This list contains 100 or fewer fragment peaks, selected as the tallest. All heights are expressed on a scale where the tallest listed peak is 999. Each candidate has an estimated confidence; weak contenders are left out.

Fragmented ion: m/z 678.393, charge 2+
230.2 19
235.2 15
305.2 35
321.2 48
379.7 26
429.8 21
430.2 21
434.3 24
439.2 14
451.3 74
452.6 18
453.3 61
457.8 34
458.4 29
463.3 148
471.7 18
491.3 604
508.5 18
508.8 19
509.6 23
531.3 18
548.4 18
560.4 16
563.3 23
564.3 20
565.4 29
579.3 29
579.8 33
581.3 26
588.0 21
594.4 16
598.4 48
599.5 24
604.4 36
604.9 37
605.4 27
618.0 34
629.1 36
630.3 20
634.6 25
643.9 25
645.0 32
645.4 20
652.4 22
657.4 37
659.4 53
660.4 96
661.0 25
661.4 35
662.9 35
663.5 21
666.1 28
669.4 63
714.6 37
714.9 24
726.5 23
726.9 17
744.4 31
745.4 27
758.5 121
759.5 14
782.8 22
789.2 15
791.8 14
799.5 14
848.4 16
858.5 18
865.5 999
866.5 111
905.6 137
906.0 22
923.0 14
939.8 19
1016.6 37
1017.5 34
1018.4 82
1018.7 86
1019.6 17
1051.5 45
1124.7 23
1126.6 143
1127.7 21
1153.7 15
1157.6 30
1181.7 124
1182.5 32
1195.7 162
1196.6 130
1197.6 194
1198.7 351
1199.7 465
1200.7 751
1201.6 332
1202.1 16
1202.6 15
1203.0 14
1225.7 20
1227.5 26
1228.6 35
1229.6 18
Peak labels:
* 321.2 = y2-NH3
* 434.3 = y3-NH3
* 451.3 = y3
* 463.3 = a1
* 491.3 = b1
* 598.4 = y4
* 599.5 = y4 13C
* 659.4 = b3
* 758.5 = b4
* 759.5 = b4 13C
* 865.5 = y7
* 866.5 = y7 13C
* 905.6 = b5
* 1018.7 = b6
* 1019.6 = b6 13C
* 1181.7 = b7
* 1182.5 = b7 13C
Leading candidate: [+304.2071]-WPAVFLYR - 99%
PTMs: a TMTpro tag on the N-terminus
Calculated monoisotopic mass: 1354.7722 Da
Matched intensity: 37%
Bond coverage: 6 of 7
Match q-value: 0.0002
Neutral mass: 1354.771 Da

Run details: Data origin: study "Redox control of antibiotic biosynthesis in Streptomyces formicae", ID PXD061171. Sample origin: Streptomyces formicae. Peptides were produced with trypsin as the protease. Recorded with CID fragmentation (instrument: Orbitrap Eclipse). Fragment tolerance: 0.5 m/z.